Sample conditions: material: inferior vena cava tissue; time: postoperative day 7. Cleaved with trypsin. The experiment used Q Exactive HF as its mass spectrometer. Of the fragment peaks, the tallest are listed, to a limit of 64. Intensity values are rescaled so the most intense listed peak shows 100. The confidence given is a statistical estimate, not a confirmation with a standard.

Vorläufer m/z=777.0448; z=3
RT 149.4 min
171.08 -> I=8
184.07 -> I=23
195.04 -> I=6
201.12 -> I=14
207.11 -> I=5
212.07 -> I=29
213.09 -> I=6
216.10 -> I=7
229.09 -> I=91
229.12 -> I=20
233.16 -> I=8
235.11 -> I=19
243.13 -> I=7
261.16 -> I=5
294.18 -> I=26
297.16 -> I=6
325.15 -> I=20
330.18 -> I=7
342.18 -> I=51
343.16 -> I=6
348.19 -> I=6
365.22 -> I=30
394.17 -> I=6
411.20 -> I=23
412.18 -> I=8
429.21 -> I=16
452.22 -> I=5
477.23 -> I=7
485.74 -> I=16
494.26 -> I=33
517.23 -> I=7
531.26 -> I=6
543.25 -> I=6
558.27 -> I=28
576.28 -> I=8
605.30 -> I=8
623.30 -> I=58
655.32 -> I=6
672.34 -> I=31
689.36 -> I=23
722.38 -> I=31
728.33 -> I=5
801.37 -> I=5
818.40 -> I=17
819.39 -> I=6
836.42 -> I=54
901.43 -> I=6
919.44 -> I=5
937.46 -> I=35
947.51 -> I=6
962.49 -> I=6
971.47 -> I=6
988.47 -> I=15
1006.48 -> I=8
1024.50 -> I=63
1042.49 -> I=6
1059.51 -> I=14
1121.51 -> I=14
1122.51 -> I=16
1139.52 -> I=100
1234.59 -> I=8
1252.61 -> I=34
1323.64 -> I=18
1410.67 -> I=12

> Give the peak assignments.
294.18  y2 +FK
365.22  y3 +A
494.26  y4 +E
623.30  y5 +E
722.38  y6 +V
836.42  y7 +N
937.46  y8 +T
1024.50  y9 +S
1139.52  y10 +D
1252.61  y11 +L
1323.64  y12 +A
1410.67  y13 +S
229.09  b2 +NN
342.18  b3 +L
429.21  b4 +S
576.28  b5 +F
689.36  b6 +I
818.40  b7 +E
919.44  b8 +T
1006.48  b9 +S
348.19  y3-NH3
477.23  y4-NH3
605.30  y5-H2O
819.39  y7-NH3
1121.51  y10-H2O
1234.59  y11-H2O
212.07  b2-NH3
325.15  b3-NH3
411.20  b4-H2O
412.18  b4-NH3
558.27  b5-H2O
672.34  b6-NH3
801.37  b7-NH3
988.47  b9-H2O
1059.51  b10-H2O
201.12  LS internal
207.11  SF-CO internal
216.10  TN internal
229.12  LD internal
233.16  FI-CO internal
235.11  SF internal
243.13  IE internal
261.16  FI internal
343.16  NVE internal

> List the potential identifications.
NNLSFIETSALDSTNVEEAFK, almost certain

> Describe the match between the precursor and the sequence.
Theoretical m/z = 777.0447, thus error = +0.2 ppm.

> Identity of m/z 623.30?
The ion y5 accounts for m/z 623.30: the last 5 residues (EEAFK), charge 1+.

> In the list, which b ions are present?
b2, b3, b4, b5, b6, b7, b8 and b9.

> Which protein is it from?
Ras-related protein Rab-11B (Rab11b, P46638), residues 146 to 166.